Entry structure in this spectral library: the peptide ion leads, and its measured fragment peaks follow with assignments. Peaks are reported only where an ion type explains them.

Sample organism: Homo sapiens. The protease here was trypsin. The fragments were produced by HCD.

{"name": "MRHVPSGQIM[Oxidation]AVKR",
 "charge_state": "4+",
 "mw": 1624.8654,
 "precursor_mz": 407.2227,
 "msms": {"110.072": [4, "Imm-H"], "157.098": [7, "internal PS-CO"], "175.120": [15, "y1"], "185.093": [8, "internal PS"], "186.088": [5, "internal GQ"], "213.108": [13, "b3++"], "237.135": [3, "internal HV"], "262.642": [8, "b4++"], "270.138": [3, "b2-H2O"], "271.122": [8, "b2-NH3"], "273.120": [7, "internal SGQ"], "288.150": [20, "b2"], "303.215": [10, "y2"], "367.223": [3, "y6++"], "368.207": [53, "y10+++"], "370.173": [16, "internal PSGQ"], "391.226": [5, "precursor-CH4SO++++"], "391.475": [4, "precursor-CH4SO++++ M+1"], "397.215": [5, "a3"], "402.284": [10, "y3"], "425.209": [100, "b3"], "427.767": [5, "y8-CH4SO++"], "438.223": [4, "b8-H2O++"], "447.225": [16, "b8++"], "459.768": [17, "y8++"], "471.282": [16, "y9-CH4SO++"], "473.321": [26, "y4"], "483.256": [8, "internal PSGQI"], "496.282": [27, "a4"], "503.281": [30, "y9++"], "519.809": [28, "y10-CH4SO++"], "524.278": [55, "b4"], "542.803": [4, "y10-H2O++"], "543.298": [4, "y10-NH3++"], "551.808": [50, "y10++"], "556.358": [18, "y5-CH4SO"], "620.357": [14, "y5"], "669.441": [9, "y6-CH4SO"], "733.441": [8, "y6"], "854.527": [5, "y8-CH4SO"], "893.447": [3, "b8"], "918.520": [4, "y8"], "941.558": [7, "y9-CH4SO"], "1005.557": [8, "y9"]}}
Confidence: very strong

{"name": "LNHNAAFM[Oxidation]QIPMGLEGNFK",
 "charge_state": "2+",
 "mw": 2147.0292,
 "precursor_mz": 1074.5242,
 "msms": {"252.109": [14, "internal NH"], "294.181": [9, "y2"], "347.182": [7, "b3-H2O"], "348.162": [5, "b3-NH3"], "365.193": [18, "b3"], "408.230": [4, "y3"], "462.205": [5, "b4-NH3"], "465.247": [23, "y4"], "479.236": [14, "b4"], "522.281": [4, "a5"], "528.249": [6, "internal PMGLE"], "533.248": [7, "b5-NH3"], "550.274": [17, "b5"], "576.284": [5, "y5-H2O"], "594.290": [15, "y5"], "604.283": [9, "b6-NH3"], "621.311": [17, "b6"], "751.354": [6, "b7-NH3"], "764.394": [17, "y7"], "768.383": [12, "b7"], "851.416": [4, "b8-CH4SO"], "895.432": [4, "y8"], "915.415": [6, "b8"], "974.474": [6, "y9-H2O"], "975.463": [11, "y9-NH3"], "979.472": [6, "b9-CH4SO"], "992.488": [100, "y9"], "1026.443": [5, "b9-NH3"], "1043.480": [16, "b9"], "1092.559": [9, "b10-CH4SO"], "1105.574": [10, "y10"], "1139.526": [6, "b10-NH3"], "1156.557": [19, "b10"], "1216.609": [4, "y11-NH3"], "1233.633": [5, "y11"], "1316.671": [6, "y12-CH4SO"], "1380.665": [5, "y12"], "1527.728": [5, "y13"], "1534.771": [4, "y14-CH4SO"], "1598.790": [4, "y14"], "1605.814": [4, "y15-CH4SO"]}}
Confidence: very strong